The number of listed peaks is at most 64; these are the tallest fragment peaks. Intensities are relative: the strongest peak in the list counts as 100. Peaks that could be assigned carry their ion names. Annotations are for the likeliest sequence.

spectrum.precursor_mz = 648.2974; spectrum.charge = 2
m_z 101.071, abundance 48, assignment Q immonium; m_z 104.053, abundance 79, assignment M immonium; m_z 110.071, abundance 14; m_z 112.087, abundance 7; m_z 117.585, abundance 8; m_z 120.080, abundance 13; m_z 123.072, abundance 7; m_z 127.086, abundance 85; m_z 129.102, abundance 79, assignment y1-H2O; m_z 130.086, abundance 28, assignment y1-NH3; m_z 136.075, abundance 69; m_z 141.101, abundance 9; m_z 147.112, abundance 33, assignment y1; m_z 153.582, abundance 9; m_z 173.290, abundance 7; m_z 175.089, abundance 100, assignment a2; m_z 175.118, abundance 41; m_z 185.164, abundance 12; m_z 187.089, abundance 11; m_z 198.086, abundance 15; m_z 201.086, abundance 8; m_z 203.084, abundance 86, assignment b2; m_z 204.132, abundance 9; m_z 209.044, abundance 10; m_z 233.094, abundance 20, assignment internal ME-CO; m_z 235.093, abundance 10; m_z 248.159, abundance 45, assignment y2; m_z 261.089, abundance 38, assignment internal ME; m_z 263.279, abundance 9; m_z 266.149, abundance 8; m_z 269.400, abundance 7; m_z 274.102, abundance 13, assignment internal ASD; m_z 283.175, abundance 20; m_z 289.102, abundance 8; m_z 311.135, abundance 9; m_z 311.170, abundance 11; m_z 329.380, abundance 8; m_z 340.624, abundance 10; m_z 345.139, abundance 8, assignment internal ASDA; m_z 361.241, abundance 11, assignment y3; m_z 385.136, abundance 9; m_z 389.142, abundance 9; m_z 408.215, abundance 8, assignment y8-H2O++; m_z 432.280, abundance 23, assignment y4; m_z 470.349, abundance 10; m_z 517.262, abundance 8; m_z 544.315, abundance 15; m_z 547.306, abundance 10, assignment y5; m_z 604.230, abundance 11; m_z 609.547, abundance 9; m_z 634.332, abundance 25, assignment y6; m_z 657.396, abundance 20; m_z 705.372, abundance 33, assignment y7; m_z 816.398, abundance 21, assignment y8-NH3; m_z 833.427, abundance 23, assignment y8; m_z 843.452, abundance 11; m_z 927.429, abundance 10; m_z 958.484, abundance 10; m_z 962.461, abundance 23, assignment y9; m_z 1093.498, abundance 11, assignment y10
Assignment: AMMEQASDAITK, almost certain, 99%
Formula: C52H90N14O20S2; Theoretical neutral mass: 1294.5897 Da; Bond coverage: 10 of 11; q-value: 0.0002; Protein: histidine kinase (NITMOv2_0569, A0A0K2G7U8); Protein's organism: Nitrospira moscoviensis; Observed mass: 1294.580 Da

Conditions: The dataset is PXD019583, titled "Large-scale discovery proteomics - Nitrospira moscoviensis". The origin of the sample is Nitrospira moscoviensis. Recorded for this sample: run type: fraction series; strain: M-1; genome: NZ_CP011801.1; material: cells; medium: NOB mineral salts medium with nitrite; setting: membrane bioreactor, steady state; extract: soluble protein fraction, high pH reversed-phase fractionated; fraction: high pH fraction 3. Digestion was done with trypsin. Mass spectrometer used: Q Exactive.